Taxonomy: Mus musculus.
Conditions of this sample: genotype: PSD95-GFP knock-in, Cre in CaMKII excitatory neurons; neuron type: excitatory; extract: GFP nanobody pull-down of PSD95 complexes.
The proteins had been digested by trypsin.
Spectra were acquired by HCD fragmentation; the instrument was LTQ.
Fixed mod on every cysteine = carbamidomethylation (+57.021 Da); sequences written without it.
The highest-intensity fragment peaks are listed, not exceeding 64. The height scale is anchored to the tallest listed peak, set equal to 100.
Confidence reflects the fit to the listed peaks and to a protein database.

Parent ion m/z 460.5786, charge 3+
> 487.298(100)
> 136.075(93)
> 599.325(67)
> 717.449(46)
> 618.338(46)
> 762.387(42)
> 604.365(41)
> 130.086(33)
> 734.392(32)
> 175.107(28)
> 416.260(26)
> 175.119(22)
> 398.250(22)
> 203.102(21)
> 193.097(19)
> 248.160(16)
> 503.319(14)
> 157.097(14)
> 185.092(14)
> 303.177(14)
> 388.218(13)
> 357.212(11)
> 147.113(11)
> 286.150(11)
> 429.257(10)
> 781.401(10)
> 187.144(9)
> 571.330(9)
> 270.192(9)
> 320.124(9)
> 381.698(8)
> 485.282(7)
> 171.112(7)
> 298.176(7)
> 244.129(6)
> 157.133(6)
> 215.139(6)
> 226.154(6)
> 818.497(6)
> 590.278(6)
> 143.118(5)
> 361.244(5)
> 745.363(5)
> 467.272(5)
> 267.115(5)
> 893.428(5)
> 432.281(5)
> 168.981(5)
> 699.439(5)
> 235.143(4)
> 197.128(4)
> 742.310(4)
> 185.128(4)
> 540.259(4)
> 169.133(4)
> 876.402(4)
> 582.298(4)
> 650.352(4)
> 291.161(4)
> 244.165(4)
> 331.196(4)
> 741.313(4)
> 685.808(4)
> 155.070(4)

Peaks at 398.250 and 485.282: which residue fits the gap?
The gap amounts to 87.032; the matching residue is serine (S) at residue mass 87.032.

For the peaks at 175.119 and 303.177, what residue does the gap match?
The gap amounts to 128.058; the matching residue is glutamine (Q) at residue mass 128.059.

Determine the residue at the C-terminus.
Arginine, written R.

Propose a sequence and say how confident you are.
RIQSNYMALQR (secure)

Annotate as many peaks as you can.
136.075 (Imm-Y); 157.133 (int AL-CO); 175.119 (y1); 185.128 (int AL); 270.192 (b2); 286.150 (y2-NH3); 291.161 (b5-H2O++); 303.177 (y2); 381.698 (b6++); 398.250 (b3); 416.260 (y3); 467.272 (b4-H2O); 485.282 (b4); 487.298 (y4); 571.330 (a5); 582.298 (b5-NH3); 599.325 (b5); 618.338 (y5); 734.392 (a6); 745.363 (b6-NH3); 762.387 (b6); 781.401 (y6); 876.402 (b7-NH3); 893.428 (b7)

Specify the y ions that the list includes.
y1, y2, y3, y4, y5 and y6.

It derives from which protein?
Brain-enriched guanylate kinase-associated protein (Begain, Q68EF6), residues 59 to 69.

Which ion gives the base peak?
It is y4 at m/z 487.298: the last 4 residues (ALQR), charge 1+.